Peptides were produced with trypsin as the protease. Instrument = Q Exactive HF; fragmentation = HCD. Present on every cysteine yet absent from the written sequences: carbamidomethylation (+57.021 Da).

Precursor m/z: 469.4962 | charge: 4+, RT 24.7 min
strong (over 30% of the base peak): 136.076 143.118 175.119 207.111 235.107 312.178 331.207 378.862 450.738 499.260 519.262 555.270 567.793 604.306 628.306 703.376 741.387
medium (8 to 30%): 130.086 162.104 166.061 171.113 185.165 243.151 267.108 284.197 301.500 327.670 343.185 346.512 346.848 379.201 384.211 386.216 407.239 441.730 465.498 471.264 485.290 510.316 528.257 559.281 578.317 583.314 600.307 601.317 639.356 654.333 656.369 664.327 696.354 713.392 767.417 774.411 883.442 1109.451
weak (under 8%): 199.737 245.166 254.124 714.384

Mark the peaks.
175.119 y1; 130.086 y3 3+; 485.290 y4; 243.151 y4 2+; 386.216 y7 2+; 450.738 y8 2+; 519.262 y9 2+; 346.512 y9 3+; 567.793 y10 2+; 378.862 y10 3+; 499.260 b4; 628.306 b5; 741.387 b6; 883.442 y8-NH3; 441.730 y8-H2O 2+; 559.281 y10-NH3 2+; 254.124 b2-NH3; 600.307 a5; 713.392 a6; 346.848 y9 3+ iso1

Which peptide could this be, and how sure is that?
NRLDEIPHETANPGRR
ID confidence: 99%

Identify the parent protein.
Insulinase family protein (OGH68_27900, A0ABY6IIH3), residues 140 to 155.